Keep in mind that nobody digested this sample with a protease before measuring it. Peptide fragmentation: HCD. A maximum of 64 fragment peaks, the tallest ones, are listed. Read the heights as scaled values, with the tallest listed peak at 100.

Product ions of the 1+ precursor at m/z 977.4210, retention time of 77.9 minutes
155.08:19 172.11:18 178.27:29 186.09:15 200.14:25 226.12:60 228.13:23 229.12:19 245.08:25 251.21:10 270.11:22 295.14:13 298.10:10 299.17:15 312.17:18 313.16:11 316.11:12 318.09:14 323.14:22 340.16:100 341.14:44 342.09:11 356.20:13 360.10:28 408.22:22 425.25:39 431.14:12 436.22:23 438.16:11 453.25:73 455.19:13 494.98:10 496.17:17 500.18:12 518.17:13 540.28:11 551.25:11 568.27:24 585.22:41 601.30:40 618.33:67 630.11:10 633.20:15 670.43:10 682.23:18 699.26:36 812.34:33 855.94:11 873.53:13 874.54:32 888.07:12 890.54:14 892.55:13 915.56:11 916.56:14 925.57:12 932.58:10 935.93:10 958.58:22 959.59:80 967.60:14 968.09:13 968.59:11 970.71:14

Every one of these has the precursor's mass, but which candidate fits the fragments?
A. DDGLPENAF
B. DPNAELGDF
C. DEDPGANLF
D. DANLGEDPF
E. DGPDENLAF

Candidate C: DEDPGANLF. Totals of matched b and y ions: 1 for A, 1 for B, 6 for C, 1 for D and 2 for E.

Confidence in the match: 0.98
Marked peaks: internal PGA at 226.12; b2 at 245.08; internal DPG at 270.11; internal ANL at 299.17; internal PGAN at 340.16; internal DPGA at 341.14; b3 at 360.10; internal PGANL at 453.25; b5-H2O at 496.17; b6 at 585.22; y6-NH3 at 601.30; y6 at 618.33; b7-NH3 at 682.23; b7 at 699.26; b8 at 812.34